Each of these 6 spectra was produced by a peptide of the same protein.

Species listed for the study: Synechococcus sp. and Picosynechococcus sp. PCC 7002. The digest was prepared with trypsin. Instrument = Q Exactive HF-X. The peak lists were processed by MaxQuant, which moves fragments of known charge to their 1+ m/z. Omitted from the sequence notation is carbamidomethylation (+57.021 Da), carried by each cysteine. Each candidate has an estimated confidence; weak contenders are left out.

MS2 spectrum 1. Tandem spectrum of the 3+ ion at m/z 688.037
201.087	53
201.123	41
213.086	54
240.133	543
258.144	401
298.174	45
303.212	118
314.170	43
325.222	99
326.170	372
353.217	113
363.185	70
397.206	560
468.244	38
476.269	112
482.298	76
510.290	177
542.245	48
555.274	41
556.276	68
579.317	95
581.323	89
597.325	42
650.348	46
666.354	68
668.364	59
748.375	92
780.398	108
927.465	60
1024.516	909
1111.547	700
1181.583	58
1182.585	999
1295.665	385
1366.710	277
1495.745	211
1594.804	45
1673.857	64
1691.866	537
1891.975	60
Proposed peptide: AVSLPVEAIASPFNSFEKR (99%)
Matched peaks: 303.212 is y2; 579.317 is y4; 666.354 is y5; 780.398 is y6; 927.465 is y7; 1024.516 is y8; 1111.547 is y9; 556.276 is y9 2+; 1182.585 is y10; 1295.665 is y11; 1366.710 is y12; 1495.745 is y13; 748.375 is y13 2+; 1594.804 is y14; 1691.866 is y15; 1891.975 is y17; 258.144 is b3; 1673.857 is y15-H2O; 240.133 is b3-H2O; 353.217 is b4-H2O; 201.087 is internal EA; 201.123 is internal SL; 298.174 is internal SLP; 314.170 is internal EAI; 326.170 is internal PVE; 397.206 is internal PVEA; 510.290 is internal PVEAI; 581.323 is internal PVEAIA

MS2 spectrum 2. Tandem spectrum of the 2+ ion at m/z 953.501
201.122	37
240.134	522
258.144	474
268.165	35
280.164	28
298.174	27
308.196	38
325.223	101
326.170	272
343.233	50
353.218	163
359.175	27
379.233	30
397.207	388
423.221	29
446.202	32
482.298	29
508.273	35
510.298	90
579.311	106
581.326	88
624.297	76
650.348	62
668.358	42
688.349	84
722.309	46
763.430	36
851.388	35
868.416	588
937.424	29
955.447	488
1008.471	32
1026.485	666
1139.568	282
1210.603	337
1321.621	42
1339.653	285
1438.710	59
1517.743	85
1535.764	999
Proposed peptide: AVSLPVEAIASPFNSFEK (99%)
Matched peaks: 423.221 is y3; 624.297 is y5; 868.416 is y7; 955.447 is y8; 1026.485 is y9; 1139.568 is y10; 1210.603 is y11; 1339.653 is y12; 1438.710 is y13; 1535.764 is y14; 258.144 is b3; 851.388 is y7-NH3; 1008.471 is y9-H2O; 1517.743 is y14-H2O; 240.134 is b3-H2O; 353.218 is b4-H2O; 201.122 is internal SL; 280.164 is internal SLP-H2O; 298.174 is internal SLP; 326.170 is internal PVE; 397.207 is internal PVEA; 446.202 is internal SPFN; 581.326 is internal PVEAIA; 722.309 is internal PFNSFE

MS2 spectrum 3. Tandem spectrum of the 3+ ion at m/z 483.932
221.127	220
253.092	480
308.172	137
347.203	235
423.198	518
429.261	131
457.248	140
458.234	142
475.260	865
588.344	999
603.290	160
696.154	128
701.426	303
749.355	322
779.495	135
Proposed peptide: AVHDPTQILQTAR (99%)
Matched peaks: 347.203 is y3; 475.260 is y4; 588.344 is y5; 701.426 is y6; 308.172 is b3; 423.198 is b4; 749.355 is b7; 457.248 is y4-H2O; 458.234 is y4-NH3; 603.290 is b6-H2O; 253.092 is internal HD

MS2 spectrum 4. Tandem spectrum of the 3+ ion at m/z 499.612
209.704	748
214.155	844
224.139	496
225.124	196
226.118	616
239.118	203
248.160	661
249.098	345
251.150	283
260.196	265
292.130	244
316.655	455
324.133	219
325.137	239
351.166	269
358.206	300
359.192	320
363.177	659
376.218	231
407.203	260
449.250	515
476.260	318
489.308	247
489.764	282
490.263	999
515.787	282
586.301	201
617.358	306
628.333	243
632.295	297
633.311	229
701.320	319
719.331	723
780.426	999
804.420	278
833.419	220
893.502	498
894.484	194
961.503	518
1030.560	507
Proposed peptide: QLPQHLYQIQTK (99%)
Matched peaks: 248.160 is y2; 376.218 is y3; 489.308 is y4; 617.358 is y5; 780.426 is y6; 893.502 is y7; 1030.560 is y8; 515.787 is y8 2+; 628.333 is y10 2+; 358.206 is y3-H2O; 359.192 is y3-NH3; 224.139 is b2-H2O; 225.124 is b2-NH3; 449.250 is b4-H2O; 586.301 is b5-H2O; 214.155 is a2; 226.118 is internal PQ; 251.150 is internal HL; 292.130 is internal YQ; 363.177 is internal PQH; 476.260 is internal LPQH

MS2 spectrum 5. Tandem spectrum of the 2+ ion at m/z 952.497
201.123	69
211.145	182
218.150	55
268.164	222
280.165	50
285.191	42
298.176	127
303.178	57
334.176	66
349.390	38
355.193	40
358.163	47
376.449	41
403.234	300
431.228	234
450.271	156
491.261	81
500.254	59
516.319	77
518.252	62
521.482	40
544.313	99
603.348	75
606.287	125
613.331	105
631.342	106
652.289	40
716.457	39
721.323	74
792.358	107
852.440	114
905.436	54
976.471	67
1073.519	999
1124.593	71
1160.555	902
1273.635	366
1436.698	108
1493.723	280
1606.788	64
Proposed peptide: SLPLGYISPALADDCIAK (99%)
Matched peaks: 218.150 is y2; 491.261 is y4; 606.287 is y5; 721.323 is y6; 792.358 is y7; 905.436 is y8; 976.471 is y9; 1073.519 is y10; 1160.555 is y11; 1273.635 is y12; 1436.698 is y13; 1493.723 is y14; 1606.788 is y15; 852.440 is y16 2+; 201.123 is b2; 298.176 is b3; 631.342 is b6; 280.165 is b3-H2O; 450.271 is b5-H2O; 613.331 is b6-H2O; 603.348 is a6; 211.145 is internal LP; 268.164 is internal PLG; 334.176 is internal LGY; 431.228 is internal PLGY; 544.313 is internal PLGYI

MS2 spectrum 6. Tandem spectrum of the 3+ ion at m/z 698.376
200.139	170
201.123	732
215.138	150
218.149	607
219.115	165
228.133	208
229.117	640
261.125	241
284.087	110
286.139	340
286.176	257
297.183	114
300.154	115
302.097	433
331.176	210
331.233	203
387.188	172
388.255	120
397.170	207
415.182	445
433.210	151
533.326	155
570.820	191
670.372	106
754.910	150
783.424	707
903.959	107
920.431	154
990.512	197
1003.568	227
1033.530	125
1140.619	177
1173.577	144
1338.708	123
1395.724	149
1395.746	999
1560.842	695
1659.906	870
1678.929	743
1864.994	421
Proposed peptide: LDGELGLGPTHEEVITTIAK (99%)
Matched peaks: 218.149 is y2; 331.233 is y3; 533.326 is y5; 1003.568 is y9; 1140.619 is y10; 570.820 is y10 2+; 1338.708 is y12; 1395.746 is y13; 754.910 is y14 2+; 783.424 is y15 2+; 1678.929 is y16; 1864.994 is y18; 990.512 is y19 2+; 229.117 is b2; 286.139 is b3; 415.182 is b4; 200.139 is y2-H2O; 397.170 is b4-H2O; 201.123 is a2; 387.188 is a4; 215.138 is internal IT; 228.133 is internal GLG; 284.087 is internal DGE-H2O; 286.176 is internal TIA; 300.154 is internal GEL; 302.097 is internal DGE

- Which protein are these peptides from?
  Proline--tRNA ligase (proS, B1XP53, Picosynechococcus sp.).

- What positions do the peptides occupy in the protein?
  LDGELGLGPTHEEVITTIAK (103-122), QLPQHLYQIQTK (130-141), AVSLPVEAIASPFNSFEK (239-256), AVSLPVEAIASPFNSFEKR (239-257), SLPLGYISPALADDCIAK (346-363), AVHDPTQILQTAR (423-435).

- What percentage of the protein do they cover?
  Coverage: 82 of 601 residues, 14%.